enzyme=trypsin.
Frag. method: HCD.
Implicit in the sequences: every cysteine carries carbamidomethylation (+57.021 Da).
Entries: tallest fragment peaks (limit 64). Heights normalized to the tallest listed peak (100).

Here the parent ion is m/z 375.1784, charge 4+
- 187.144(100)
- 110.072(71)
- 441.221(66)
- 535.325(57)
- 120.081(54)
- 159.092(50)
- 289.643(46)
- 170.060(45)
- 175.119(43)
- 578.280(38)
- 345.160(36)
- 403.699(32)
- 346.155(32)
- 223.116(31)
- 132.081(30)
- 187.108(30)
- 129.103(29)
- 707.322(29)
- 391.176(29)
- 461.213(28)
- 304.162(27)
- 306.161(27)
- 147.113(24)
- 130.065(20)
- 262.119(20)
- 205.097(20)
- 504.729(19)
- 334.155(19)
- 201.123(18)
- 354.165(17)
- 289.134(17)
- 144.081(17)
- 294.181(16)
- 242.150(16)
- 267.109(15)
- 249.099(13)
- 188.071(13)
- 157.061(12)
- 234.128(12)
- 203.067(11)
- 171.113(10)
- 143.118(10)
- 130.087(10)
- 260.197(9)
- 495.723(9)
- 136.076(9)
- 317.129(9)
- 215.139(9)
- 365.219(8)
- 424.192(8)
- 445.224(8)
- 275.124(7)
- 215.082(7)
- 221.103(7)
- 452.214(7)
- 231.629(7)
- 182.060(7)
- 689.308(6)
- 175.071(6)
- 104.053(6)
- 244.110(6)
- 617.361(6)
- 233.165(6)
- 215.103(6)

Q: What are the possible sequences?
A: WFGVSDVEHHER 0.99

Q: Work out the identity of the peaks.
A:
immonium H: 110.072
immonium F: 120.081
immonium W: 159.092
SD-CO internal: 175.071
y1: 175.119
VS internal: 187.108
SD internal: 203.067
FG internal: 205.097
DV internal: 215.103
EH-H2O internal: 249.099
EH internal: 267.109
HH internal: 275.124
y4^2: 289.643
y2: 304.162
a2: 306.161
b2: 334.155
y5-H2O^2: 345.160
y5^2: 354.165
b3: 391.176
y6^2: 403.699
y3-NH3: 424.192
y3: 441.221
y7^2: 461.213
y8-H2O^2: 495.723
y8^2: 504.729
y4: 578.280
y5-H2O: 689.308
y5: 707.322

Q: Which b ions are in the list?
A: b2 and b3.